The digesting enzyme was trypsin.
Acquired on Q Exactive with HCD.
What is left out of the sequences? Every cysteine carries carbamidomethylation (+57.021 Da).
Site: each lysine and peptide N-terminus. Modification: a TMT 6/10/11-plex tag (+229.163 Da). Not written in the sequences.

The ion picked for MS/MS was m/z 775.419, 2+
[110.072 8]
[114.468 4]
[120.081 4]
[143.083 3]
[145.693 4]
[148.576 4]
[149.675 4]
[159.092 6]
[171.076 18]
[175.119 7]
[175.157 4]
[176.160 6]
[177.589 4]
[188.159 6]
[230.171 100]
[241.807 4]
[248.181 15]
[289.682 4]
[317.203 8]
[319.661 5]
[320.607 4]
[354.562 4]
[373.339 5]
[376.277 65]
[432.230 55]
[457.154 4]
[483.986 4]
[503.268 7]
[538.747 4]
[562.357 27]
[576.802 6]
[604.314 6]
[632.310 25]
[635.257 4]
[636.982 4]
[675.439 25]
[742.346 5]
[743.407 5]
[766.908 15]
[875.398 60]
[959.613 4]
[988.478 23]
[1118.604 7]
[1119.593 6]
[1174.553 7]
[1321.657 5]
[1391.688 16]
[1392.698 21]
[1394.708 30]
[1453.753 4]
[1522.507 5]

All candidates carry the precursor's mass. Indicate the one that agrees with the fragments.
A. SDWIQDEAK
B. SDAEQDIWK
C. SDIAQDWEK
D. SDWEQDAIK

The answer is B.

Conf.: confident, 99%
What each peak is: immonium W 159.09; whole tag 230.17; b1 317.20; y1 376.28; b2 432.23; b3 503.27; y2 562.36; a4 604.31; b4 632.31; y3 675.44; precursor-NH3++ 766.91; b6 875.40; b7 988.48; y7 1118.60; b8 1174.55